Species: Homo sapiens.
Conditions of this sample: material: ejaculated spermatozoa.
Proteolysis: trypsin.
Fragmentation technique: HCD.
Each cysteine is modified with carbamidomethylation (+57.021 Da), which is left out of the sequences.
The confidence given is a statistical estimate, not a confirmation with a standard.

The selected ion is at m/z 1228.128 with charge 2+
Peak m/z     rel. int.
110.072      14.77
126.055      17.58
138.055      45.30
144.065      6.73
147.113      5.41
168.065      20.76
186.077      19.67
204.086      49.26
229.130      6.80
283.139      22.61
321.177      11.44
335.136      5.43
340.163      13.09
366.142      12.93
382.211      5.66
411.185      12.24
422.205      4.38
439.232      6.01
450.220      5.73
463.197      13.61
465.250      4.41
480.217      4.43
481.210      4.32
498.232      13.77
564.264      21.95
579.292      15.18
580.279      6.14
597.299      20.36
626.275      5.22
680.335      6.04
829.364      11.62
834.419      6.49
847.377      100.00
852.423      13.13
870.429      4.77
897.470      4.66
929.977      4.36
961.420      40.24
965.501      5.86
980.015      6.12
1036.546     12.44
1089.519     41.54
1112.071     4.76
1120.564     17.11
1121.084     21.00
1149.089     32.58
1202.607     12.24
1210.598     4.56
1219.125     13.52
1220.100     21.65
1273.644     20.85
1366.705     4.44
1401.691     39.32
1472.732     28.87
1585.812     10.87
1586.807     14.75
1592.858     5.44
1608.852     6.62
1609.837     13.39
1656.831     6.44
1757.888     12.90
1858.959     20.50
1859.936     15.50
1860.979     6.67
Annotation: 147.11 [y1]; 283.14 [PGQ internal]; 321.18 [y3]; 340.16 [GPGQ internal]; 382.21 [PGQV internal]; 450.22 [y4]; 480.22 [b6-H2O]; 481.21 [b6-NH3]; 498.23 [b6]; 564.26 [y5]; 579.29 [b7-H2O]; 580.28 [b7-NH3]; 597.30 [b7]; 680.34 [b8-H2O]; 829.36 [y8-H2O]; 847.38 [y8]; 852.42 [b10-H2O]; 870.43 [b10]; 929.98 [y19^2+]; 961.42 [y9]; 965.50 [b11-H2O]; 1036.55 [b12-H2O]; 1089.52 [y10]; 1112.07 [y23-NH3^2+]; 1120.56 [y23^2+]; 1149.09 [y24^2+]; 1202.61 [y11]; 1219.13 [precursor-H2O^2+]; 1273.64 [y12]; 1401.69 [y14]; 1472.73 [y15]; 1585.81 [y16]; 1586.81 [y16 13C]; 1608.85 [b18]; 1656.83 [y17]; 1757.89 [y18]; 1858.96 [y19]
What it could be:
1) SAGPGQVTTALAGAAIKNPGENESSK	0.99
Modified residues: none
Formula: C102H171N31O39
Backbone bonds with an ion: 18 of 25
Taxon: Homo sapiens
Order not fixed by the main ion series: S1-A2, P4-Q6, G13-A14, P19-E21